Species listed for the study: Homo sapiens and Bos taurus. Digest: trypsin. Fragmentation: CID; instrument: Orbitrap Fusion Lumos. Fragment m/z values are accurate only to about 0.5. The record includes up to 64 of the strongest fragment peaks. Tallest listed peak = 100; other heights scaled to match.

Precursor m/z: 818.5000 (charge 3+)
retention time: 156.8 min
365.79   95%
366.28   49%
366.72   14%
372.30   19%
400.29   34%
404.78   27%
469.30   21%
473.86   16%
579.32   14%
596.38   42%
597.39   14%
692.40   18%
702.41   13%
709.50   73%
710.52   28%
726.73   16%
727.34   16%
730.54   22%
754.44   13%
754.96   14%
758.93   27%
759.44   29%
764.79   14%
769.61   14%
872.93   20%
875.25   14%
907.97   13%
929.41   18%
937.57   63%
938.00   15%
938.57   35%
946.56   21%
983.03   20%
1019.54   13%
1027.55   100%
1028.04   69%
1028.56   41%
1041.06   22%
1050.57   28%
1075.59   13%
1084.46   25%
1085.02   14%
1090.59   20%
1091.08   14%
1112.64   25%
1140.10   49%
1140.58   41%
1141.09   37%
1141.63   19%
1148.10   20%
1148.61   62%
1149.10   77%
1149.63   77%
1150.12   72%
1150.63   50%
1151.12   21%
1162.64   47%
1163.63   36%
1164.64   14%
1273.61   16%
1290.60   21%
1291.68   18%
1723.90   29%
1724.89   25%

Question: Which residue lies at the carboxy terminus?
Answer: Arginine, i.e. R.

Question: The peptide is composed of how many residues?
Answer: Residue count: 18.

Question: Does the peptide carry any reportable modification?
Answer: Yes - a TMT 6/10/11-plex tag on the N-terminus and a TMT 6/10/11-plex tag on K15.

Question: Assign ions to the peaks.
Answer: 365.79 [y4++]; 372.30 [a2]; 400.29 [b2]; 404.78 [b6++]; 469.30 [a3]; 473.86 [y6++]; 596.38 [b4]; 597.39 [b4 13C]; 702.41 [y10++]; 709.50 [b5]; 710.52 [b5 13C]; 730.54 [y4]; 754.44 [b12++]; 759.44 [y11++]; 872.93 [y13++]; 937.57 [b7]; 946.56 [y6]; 1027.55 [y16++]; 1041.06 [b15++]; 1050.57 [b8]; 1075.59 [y7]; 1084.46 [y17++]; 1090.59 [b16++]; 1140.10 [b17++]; 1162.64 [y8]; 1163.63 [y8 13C]; 1290.60 [y9]; 1291.68 [y9 13C]; 1723.90 [b14]; 1724.89 [b14 13C]

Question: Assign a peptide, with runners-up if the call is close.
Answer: (+229.16)-GLPVLVELLQSETDK(+229.16)VVR
Reliability: highly likely, 90%

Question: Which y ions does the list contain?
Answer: y4, y6, y7, y8, y9, y10, y11, y13, y16 and y17.

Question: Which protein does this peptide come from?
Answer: Splicing regulator ARVCF (ARVCF, O00192, Homo sapiens), residues 710 to 727 (not unique: other genes encoding it, 1).

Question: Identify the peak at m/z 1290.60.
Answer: The identity of the m/z 1290.60 peak is y9: the last 9 residues (QSETDKVVR), charge 1+.

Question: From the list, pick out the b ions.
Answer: b2, b4, b5, b6, b7, b8, b12, b14, b15, b16 and b17.